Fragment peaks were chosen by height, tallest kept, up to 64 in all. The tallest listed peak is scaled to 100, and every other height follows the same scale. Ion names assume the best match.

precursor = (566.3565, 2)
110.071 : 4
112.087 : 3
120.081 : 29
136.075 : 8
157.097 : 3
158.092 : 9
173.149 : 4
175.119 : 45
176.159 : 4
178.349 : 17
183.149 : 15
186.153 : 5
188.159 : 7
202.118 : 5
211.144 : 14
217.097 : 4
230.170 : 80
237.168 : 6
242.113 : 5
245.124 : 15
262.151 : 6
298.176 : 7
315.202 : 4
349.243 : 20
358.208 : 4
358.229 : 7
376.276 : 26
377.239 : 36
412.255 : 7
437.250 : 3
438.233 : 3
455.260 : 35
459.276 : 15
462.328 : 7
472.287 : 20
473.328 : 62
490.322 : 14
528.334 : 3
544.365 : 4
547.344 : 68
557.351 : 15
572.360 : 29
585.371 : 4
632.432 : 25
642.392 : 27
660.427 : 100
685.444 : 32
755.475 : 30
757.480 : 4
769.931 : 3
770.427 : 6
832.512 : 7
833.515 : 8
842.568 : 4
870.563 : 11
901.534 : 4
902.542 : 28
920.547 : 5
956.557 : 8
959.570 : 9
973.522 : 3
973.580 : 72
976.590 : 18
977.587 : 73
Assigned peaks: [(175.119, "y1 +R"), (262.151, "y2 +S"), (472.287, "y4 +PL"), (585.371, "y5 +L"), (642.392, "y6 +G"), (755.475, "y7 +I"), (377.239, "b1 +[TMT6plex]-F"), (490.322, "b2 +I"), (547.344, "b3 +G"), (660.427, "b4 +L"), (757.480, "b5 +P"), (870.563, "b6 +L"), (158.092, "y1-NH3"), (245.124, "y2-NH3"), (358.208, "y3-NH3"), (455.260, "y4-NH3"), (349.243, "a1"), (462.328, "a2"), (632.432, "a4"), (842.568, "a6"), (557.351, "parent-H2O^2+"), (183.149, "int(LP-CO)"), (211.144, "int(LP)"), (298.176, "int(PLS)"), (112.087, "Imm-R-NH3"), (120.081, "Imm-F"), (230.170, "cleaved tag")]
Ranking:
- [TMT6plex]-FIGLPLSR | 99%
Modifications: a TMT 6/10/11-plex tag on the N-terminus | Elemental formula: C51[13C]4H91N12[15N]O12 | Precursor error: -2.7 ppm | From protein: Ceramide synthase 4 (CERS4, Q9HA82) | Residues: 59-66 | Organism: Homo sapiens | Neutral mass: 1130.698 Da

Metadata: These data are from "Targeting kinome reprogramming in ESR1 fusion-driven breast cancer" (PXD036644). Species in the dataset: Homo sapiens and Mus musculus. The study profiles proteome, phosphoproteome and enriched kinome of estrogen receptor-positive breast cancer patient-derived xenograft tumors, including ESR1 fusion-driven models, to find kinase reprogramming that could be targeted. Tumors were compared in multiplexed TMT experiments with deep fractionation and by targeted kinobead assays. Recorded for this sample: material: patient-derived xenograft tumor; clinical group: ER-positive breast cancer; fraction: 05. Enzyme: trypsin. Peptides were fragmented with HCD and the spectra were recorded on LTQ Orbitrap.